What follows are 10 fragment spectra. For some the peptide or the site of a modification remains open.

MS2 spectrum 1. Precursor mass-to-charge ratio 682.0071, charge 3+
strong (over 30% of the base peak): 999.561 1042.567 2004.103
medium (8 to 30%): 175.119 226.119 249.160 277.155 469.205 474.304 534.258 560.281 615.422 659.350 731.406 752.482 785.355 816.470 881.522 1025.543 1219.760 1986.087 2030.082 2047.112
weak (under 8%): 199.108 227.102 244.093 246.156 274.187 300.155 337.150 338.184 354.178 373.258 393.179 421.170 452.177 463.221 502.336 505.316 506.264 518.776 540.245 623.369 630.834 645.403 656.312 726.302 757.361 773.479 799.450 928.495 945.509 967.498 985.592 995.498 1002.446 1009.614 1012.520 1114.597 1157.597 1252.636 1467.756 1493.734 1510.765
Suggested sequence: YLADAPQQDPEGNK[+43.0058]TVVR
Estimated confidence: 90%
From protein: DNA topoisomerase 1 (topA, A0ABD0BXG8)
Taxon: Enterobacter cloacae
Fragment ions:
175.119	y1+
249.160	a2+
274.187	y2+
277.155	b2+
300.155	int. LAD
354.178	int. PQQ
373.258	y3+
463.221	b4+
469.205	int. PQQD
474.304	y4+
506.264	a5+
534.258	b5+
645.403	y5+
799.450	y7-NH3+
816.470	y7+
928.495	y8-NH3+
945.509	y8+
1002.446	b9+
1025.543	y9-NH3+
1042.567	y9+
1157.597	y10+
1493.734	y13-NH3+
1510.765	y13+

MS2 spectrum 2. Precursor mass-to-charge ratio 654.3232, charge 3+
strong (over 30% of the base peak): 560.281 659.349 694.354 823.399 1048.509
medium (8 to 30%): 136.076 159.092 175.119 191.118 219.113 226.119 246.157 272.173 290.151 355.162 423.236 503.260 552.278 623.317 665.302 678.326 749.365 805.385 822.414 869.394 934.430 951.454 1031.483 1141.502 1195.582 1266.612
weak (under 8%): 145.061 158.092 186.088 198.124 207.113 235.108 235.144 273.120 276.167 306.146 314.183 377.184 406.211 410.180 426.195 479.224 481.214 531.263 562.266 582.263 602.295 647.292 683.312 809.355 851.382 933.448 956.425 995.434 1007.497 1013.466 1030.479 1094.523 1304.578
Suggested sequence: FAAYAK[+43.0058]AFPQEAAEFTR
Estimated confidence: 90%
Fragment ions:
136.076	imm Y
158.092	y1-NH3+
175.119	y1+
191.118	a2+
198.124	int. PQ-CO
207.113	int. AY-CO
219.113	b2+
226.119	int. PQ
235.108	int. AY
276.167	y2+
290.151	b3+
306.146	int. AAY
314.183	int. AK[+43.0058]A
355.162	int. PQE
377.184	int. AAYA
406.211	y3-NH3+
423.236	y3+
552.278	y4+
623.317	y5+
678.326	b6-NH3+
694.354	y6+
749.365	b7-NH3+
805.385	y7-H2O+
823.399	y7+
933.448	y8-H2O+
934.430	y8-NH3+
951.454	y8+
1031.483	y9-NH3+
1048.509	y9+
1195.582	y10+
1266.612	y11+

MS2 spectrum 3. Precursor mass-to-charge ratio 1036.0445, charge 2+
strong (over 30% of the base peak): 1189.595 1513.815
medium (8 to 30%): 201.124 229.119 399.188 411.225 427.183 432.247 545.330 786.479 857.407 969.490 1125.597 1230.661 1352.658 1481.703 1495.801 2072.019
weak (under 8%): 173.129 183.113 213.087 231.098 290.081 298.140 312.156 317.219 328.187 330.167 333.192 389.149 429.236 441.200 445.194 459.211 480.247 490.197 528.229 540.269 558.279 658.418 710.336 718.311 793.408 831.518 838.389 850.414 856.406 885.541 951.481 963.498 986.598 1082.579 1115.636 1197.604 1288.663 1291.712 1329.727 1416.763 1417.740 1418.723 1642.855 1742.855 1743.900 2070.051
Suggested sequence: IDVTEPSVDETVQIIN[+0.9840]GLK
Estimated confidence: 99%
Fragment ions:
201.124	a2+
213.087	int. TE-H2O
229.119	b2+
231.098	int. TE
312.156	int. VTE-H2O
317.219	y3+
328.187	b3+
330.167	int. VTE
399.188	int. PSVD
411.225	b4-H2O+
429.236	b4+
432.247	y4+
445.194	int. DVTE
528.229	int. PSVDE
540.269	b5-H2O+
545.330	y5+
558.279	b5+
658.418	y6+
786.479	y7+
885.541	y8+
986.598	y9+
1115.636	y10+
1230.661	y11+
1329.727	y12+
1416.763	y13+
1495.801	y14-H2O+
1513.815	y14+
1642.855	y15+
1743.900	y16+

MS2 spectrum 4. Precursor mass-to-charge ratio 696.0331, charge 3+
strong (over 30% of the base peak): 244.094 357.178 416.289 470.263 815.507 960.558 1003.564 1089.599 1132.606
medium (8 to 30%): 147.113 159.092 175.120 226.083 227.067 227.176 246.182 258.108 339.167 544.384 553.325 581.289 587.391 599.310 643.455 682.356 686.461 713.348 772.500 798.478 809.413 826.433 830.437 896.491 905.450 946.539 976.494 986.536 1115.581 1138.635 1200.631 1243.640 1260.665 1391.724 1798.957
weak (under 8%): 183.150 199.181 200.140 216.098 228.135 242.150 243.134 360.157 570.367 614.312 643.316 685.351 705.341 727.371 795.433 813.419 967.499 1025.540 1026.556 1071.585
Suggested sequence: DQLLENLQEGMEVK[+43.0058]GIVK
Estimated confidence: 90%
From protein: 30S ribosomal protein S1 (rpsA, A0A144M1H7)
Taxon: Enterobacter cloacae
Fragment ions:
147.113	y1+
199.181	int. LL-CO
200.140	int. NL-CO
216.098	a2+
226.083	b2-H2O+
227.067	b2-NH3+
227.176	int. LL
228.135	int. NL
242.150	int. QL
243.134	int. LE
244.094	b2+
246.182	y2+
258.108	int. QE
339.167	b3-H2O+
357.178	b3+
360.157	int. MEV
416.289	y4+
470.263	b4+
570.367	y5-NH3+
581.289	b5-H2O+
587.391	y5+
599.310	b5+
685.351	a6+
686.461	y6+
713.348	b6+
798.478	y7-NH3+
809.413	b7-NH3+
815.507	y7+
826.433	b7+
946.539	y8+
986.536	y9-NH3+
1003.564	y9+
1115.581	y10-NH3+
1132.606	y10+
1243.640	y11-NH3+
1260.665	y11+

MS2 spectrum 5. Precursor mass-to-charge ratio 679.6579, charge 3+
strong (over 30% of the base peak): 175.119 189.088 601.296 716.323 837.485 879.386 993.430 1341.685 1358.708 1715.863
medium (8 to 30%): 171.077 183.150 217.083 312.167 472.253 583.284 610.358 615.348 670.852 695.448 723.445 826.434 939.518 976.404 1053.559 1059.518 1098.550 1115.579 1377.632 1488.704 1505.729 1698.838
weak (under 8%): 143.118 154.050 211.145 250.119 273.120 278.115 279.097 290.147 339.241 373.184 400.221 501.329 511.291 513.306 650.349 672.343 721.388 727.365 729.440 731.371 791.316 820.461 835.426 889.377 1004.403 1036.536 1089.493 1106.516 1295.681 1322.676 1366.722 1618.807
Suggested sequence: unassigned

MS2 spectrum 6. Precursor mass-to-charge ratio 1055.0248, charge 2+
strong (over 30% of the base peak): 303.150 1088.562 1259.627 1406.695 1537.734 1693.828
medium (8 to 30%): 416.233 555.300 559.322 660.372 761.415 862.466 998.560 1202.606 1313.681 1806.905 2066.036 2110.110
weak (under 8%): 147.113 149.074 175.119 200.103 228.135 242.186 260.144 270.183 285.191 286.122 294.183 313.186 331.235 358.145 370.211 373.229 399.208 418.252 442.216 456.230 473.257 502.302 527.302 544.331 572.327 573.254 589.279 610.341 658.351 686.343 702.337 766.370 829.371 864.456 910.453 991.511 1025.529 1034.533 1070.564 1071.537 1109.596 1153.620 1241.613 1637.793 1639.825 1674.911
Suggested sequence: MK[+43.0058]IGVMFGNPETTTGGNALK
Estimated confidence: 90%
From protein: Protein RecA (recA, A0AB37VF55)
Taxon: Enterobacter cloacae
Fragment ions:
147.113	y1+
242.186	y2-H2O+
270.183	int. IGV
285.191	int. K[+43.0058]I
286.122	b2-NH3+
303.150	b2+
331.235	y3+
399.208	b3-NH3+
416.233	b3+
456.230	b4-NH3+
473.257	b4+
502.302	y5+
544.331	a5+
555.300	b5-NH3+
559.322	y6+
572.327	b5+
660.372	y7+
686.343	b6-NH3+
761.415	y8+
862.466	y9+
991.511	y10+
1071.537	y11-NH3+
1088.562	y11+
1202.606	y12+
1241.613	y13-H2O+
1259.627	y13+
1406.695	y14+
1537.734	y15+
1693.828	y17+
1806.905	y18+

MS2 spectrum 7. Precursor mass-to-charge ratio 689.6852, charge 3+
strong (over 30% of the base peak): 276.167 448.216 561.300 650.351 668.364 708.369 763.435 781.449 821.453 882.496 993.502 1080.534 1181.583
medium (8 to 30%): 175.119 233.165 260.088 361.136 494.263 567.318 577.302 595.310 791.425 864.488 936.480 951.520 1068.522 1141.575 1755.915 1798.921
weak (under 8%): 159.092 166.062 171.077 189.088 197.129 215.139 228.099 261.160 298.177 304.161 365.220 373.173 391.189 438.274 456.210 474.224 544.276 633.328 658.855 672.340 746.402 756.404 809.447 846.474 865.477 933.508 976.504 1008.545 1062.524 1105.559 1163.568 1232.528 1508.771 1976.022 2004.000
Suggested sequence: M[+57.0215]IAGLETITSGDLFIGDTR
Estimated confidence: 40%
Could also be: MIAGLE[+57.0215]TITSGDLFIGDTR - 25%; [+57.0215]-MIAGLETITSGDLFIGDTR - 5%
Too few site-determining ions to place the modification firmly.
Fragment ions (best match):
171.077	int. TS-H2O
175.119	y1+
189.088	int. TS
197.129	int. TI-H2O
215.139	int. TI
233.165	int. LF-CO
260.088	int. SGD
261.160	int. LF
276.167	y2+
361.136	int. TSGD
373.173	int. SGDL
448.216	y4+
544.276	y5-NH3+
561.300	y5+
672.340	b6+
708.369	y6+
821.453	y7+
936.480	y8+
993.502	y9+
1062.524	y10-H2O+
1080.534	y10+
1163.568	y11-H2O+
1181.583	y11+

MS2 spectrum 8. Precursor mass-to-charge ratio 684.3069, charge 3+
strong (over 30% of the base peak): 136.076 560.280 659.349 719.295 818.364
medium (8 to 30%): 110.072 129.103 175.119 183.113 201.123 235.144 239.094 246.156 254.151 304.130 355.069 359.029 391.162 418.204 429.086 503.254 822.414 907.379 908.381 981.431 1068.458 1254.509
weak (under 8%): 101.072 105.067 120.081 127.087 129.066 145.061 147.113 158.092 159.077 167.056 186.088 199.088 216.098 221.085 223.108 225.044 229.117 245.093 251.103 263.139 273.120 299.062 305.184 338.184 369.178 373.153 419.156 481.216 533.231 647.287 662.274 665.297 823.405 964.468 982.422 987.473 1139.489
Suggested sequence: unknown

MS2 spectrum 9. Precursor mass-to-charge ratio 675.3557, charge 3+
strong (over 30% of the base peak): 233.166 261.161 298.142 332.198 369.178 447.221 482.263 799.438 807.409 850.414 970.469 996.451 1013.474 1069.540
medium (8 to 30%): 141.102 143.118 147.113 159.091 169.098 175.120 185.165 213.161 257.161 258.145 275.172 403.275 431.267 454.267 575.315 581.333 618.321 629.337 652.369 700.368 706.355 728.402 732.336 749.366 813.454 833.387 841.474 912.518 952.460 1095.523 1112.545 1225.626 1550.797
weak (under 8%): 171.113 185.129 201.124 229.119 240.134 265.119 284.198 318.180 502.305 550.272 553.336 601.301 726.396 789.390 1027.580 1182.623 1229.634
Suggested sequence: FLAVPAEALVYTMK[+43.0058]GDQK
Estimated confidence: 90%
From protein: Glycine--tRNA ligase beta subunit (glyS, A0AB37VI91)
Taxon: Enterobacter cloacae
Fragment ions:
141.102	int. PA-CO
143.118	int. AV-CO
147.113	y1+
169.098	int. PA
171.113	int. AV
185.129	int. LA
185.165	int. LV-CO
213.161	int. LV
233.166	a2+
257.161	y2-H2O+
258.145	y2-NH3+
261.161	b2+
265.119	int. YT
275.172	y2+
284.198	int. LAV
298.142	int. PAE
332.198	b3+
369.178	int. PAEA
403.275	a4+
431.267	b4+
447.221	y4+
482.263	int. PAEAL
581.333	int. PAEALV
601.301	y5-NH3+
618.321	y5+
728.402	b7+
732.336	y6-NH3+
749.366	y6+
799.438	b8+
833.387	y7-NH3+
850.414	y7+
912.518	b9+
996.451	y8-NH3+
1013.474	y8+
1095.523	y9-NH3+
1112.545	y9+
1225.626	y10+

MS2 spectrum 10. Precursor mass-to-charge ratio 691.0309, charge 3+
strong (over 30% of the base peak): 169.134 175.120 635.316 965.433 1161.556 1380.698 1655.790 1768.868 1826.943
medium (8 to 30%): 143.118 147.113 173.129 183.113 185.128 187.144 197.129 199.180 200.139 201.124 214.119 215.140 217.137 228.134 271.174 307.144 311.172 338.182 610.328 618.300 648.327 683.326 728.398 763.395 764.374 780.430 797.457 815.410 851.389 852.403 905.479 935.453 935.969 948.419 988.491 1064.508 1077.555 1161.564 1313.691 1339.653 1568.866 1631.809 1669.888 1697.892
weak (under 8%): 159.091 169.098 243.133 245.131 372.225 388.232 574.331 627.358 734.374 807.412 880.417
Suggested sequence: QVVK[+43.0058]ELGIPVNSEPAEYR
Estimated confidence: 85%
Fragment ions:
169.098	int. PA
169.134	int. PV-CO
175.120	y1+
197.129	int. PV
200.139	a2+
214.119	int. VN
215.140	int. EL-CO
228.134	b2+
243.133	int. EL
311.172	int. PVN
338.182	y2+
610.328	b5-NH3+
635.316	y5+
780.430	b7-NH3+
797.457	b7+
851.389	y7+
948.419	y8-NH3+
965.433	y8+
1064.508	y9+
1161.556	y10+
1826.943	y16-NH3+

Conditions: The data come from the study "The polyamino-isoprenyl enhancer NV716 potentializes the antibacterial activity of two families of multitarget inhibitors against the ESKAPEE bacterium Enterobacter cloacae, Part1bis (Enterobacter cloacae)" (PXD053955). The sample was taken from Enterobacter cloacae. The proteins underwent trypsin digestion. For these measurements the instrument was Q Exactive Plus. The peak lists were processed by MaxQuant, which moves fragments of known charge to their 1+ m/z.